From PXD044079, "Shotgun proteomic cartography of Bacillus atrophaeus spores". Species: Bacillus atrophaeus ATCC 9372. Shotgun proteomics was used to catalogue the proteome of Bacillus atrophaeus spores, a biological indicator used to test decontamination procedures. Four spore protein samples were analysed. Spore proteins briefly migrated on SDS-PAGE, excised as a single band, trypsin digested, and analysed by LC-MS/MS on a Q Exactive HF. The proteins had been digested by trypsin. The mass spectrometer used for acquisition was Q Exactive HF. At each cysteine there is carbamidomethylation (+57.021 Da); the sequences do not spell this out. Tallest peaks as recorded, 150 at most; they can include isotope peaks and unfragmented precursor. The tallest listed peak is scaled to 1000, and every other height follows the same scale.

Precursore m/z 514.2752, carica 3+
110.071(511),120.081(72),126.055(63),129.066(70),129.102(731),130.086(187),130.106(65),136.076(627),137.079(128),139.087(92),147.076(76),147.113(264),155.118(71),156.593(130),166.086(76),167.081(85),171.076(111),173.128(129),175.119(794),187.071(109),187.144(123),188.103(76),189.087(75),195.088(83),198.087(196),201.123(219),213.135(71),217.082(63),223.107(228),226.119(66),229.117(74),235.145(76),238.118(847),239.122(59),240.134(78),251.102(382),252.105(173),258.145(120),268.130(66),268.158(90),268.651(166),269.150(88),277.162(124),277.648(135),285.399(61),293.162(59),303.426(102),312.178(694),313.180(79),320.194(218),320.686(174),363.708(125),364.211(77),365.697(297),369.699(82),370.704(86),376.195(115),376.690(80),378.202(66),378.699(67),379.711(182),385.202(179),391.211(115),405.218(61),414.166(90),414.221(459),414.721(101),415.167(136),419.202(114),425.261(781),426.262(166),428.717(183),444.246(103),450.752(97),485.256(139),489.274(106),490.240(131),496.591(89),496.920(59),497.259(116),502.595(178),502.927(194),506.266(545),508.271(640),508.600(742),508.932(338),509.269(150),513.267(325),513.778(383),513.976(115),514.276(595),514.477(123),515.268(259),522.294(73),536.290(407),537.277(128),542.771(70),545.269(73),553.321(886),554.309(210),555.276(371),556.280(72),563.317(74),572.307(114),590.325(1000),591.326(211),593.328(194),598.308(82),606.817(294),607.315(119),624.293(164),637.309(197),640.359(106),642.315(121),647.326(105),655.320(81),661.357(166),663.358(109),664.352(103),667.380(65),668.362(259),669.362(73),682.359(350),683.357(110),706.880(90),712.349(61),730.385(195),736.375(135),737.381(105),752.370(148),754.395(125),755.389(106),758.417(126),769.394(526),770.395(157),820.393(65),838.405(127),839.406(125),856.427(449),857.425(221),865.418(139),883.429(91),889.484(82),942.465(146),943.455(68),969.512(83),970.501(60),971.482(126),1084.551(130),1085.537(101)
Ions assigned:
110.071,imm(H)
156.593,y_2++
173.128,int SI-CO
175.119,y_1
188.103,a_2
189.087,int SE-CO
198.087,b_2-H2O
201.123,int SI
213.135,y_3++
217.082,int SE
229.117,int DI
268.651,y_4-NH3++
269.150,y_4-NH3++ isotope
277.162,y_4++
277.648,b_5-H2O++
312.178,y_2
313.180,y_2 isotope
376.195,y_6-H2O++
376.690,y_6-NH3++
378.202,b_7-NH3++
385.202,y_6++
425.261,y_3
426.262,y_3 isotope
428.717,y_7++
444.246,int SIKD
485.256,y_8++
508.271,precursor-H2O+++
508.600,precursor-NH3+++
508.932,precursor-NH3+++ isotope
509.269,precursor-NH3+++ 2nd isotope
514.276,precursor+++
536.290,y_4-NH3
542.771,y_9++
553.321,y_4
555.276,b_5-NH3
556.280,b_5-NH3 isotope
572.307,b_5
598.308,y_10-NH3++
606.817,y_10++
607.315,y_10++ isotope
663.358,y_11++
664.352,y_5-H2O
667.380,b_6-H2O
668.362,b_6-NH3
669.362,b_6-NH3 isotope
682.359,y_5
683.357,y_5 isotope
706.880,y_12++
752.370,y_6-NH3
769.394,y_6
770.395,y_6 isotope
838.405,y_7-H2O
839.406,y_7-H2O isotope
856.427,y_7
857.425,y_7 isotope
969.512,y_8
971.482,b_9-NH3
1084.551,y_9
Top hit: QSIKDISSEQLHR (0.99)
Formula: C64H109N21O23 | Protein match: Short chain dehydrogenase (BATR1942_20815, A0ABN3ZJG4) | Precursor neutral mass: 1539.804 Da
Likely co-fragmented peptide: EGIHAFVEK (2+), giving y_1 147.113, b_2 187.071, y_4 522.294, y_5 593.328, b_6 655.320, y_6 730.385, b_8 883.429